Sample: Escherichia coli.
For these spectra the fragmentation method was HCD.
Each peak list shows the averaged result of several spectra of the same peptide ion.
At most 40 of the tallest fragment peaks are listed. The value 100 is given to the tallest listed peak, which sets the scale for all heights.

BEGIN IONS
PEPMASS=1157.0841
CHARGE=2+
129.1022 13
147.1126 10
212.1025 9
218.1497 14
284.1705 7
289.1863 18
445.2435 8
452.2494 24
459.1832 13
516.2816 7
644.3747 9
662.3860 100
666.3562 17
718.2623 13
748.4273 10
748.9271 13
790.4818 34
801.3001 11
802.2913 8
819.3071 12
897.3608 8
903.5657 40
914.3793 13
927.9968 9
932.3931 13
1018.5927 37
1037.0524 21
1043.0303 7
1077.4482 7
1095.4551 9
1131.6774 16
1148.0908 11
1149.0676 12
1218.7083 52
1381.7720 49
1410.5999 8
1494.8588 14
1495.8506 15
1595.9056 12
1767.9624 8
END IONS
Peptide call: ASANDSGDTLYSIDIKPIYAAK 99%
Elemental formula: C102H161N25O36
Bond coverage: 15 of 21
Residues the ladder does not order: A1-D5, G7-D8, P17-I18
Fragment matches: y1-H2O+ (129.1022), y1+ (147.1126), b3-H2O+ (212.1025), y2+ (218.1497), y3+ (289.1863), int. PIYA (445.2435), y4+ (452.2494), b5+ (459.1832), int. PIYAA (516.2816), y6+ (662.3860), b8+ (718.2623), y7+ (790.4818), b9-H2O+ (801.3001), b9-NH3+ (802.2913), b9+ (819.3071), y8+ (903.5657), b10-H2O+ (914.3793), y17++ (927.9968), b10+ (932.3931), y9+ (1018.5927), b11-H2O+ (1077.4482), b11+ (1095.4551), y10+ (1131.6774), y11+ (1218.7083), y12+ (1381.7720), b14+ (1410.5999), y13+ (1494.8588), y13+ isotope (1495.8506), y14+ (1595.9056), y16+ (1767.9624)